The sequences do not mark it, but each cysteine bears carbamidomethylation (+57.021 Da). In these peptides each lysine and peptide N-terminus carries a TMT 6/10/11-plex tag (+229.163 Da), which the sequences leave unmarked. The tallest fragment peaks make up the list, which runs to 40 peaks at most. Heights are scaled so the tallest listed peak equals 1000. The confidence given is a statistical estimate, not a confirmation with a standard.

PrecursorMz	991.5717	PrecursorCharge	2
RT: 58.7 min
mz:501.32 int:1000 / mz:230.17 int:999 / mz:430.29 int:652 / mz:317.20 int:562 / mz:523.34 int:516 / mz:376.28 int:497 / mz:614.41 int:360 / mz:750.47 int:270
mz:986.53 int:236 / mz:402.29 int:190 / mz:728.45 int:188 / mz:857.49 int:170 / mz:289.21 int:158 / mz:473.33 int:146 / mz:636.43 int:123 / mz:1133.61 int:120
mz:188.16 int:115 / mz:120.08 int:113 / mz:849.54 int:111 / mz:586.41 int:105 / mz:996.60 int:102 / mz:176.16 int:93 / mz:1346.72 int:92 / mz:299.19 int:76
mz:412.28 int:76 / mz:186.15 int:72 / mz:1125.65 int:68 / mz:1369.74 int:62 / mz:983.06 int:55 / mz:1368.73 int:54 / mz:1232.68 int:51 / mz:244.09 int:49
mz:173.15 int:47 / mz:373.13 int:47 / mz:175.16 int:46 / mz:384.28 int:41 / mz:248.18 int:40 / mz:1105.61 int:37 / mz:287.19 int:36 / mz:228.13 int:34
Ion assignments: 376.28: y1+ +K, 523.34: y2+ +F, 636.43: y3+ +I, 750.47: y4+ +N, 849.54: y5+ +V, 996.60: y6+ +F, 1125.65: y7+ +E, 1368.73: y9+ +NE, 317.20: b1+ +S, 430.29: b2+ +L, 501.32: b3+ +A, 614.41: b4+ +I, 728.45: b5+ +N, 857.49: b6+ +E, 986.53: b7+ +E, 1133.61: b8+ +F, 1232.68: b9+ +V, 1346.72: b10+ +N, 412.28: b2-H2O+, 289.21: a1+, 402.29: a2+, 473.33: a3+, 586.41: a4+, 1105.61: a8+, 983.06: parent-NH3++, 228.13: int IN, 244.09: int NE, 373.13: int NEE, 120.08: imm. F, 230.17: tag ion, 1369.74: y9+ iso1
Candidate: SLAINEEFVNIFK [0.99]
Mods: only the fixed ones
Chemical formula: C87[13C]8H150N18[15N]2O25
Monoisotopic mass: 1981.1290 Da
Precursor mass error: -0.1 ppm
Intensity explained: 93%
Bond coverage: 12 of 12
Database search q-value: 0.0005
Organism: Mus musculus

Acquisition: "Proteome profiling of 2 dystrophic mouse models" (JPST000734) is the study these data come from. Source species: Mus musculus. Experimental condition: strain: C57BL/6 background; material: tibialis anterior muscle; health: mixed: healthy and Duchenne muscular dystrophy models; multiplexed genotypes: wild type, mdx, mdx52 (3 mice each); fraction: IEF fraction 57. The protein sample was treated with trypsin for digestion. Mass spectrometer: Q Exactive. Fragmentation method: HCD.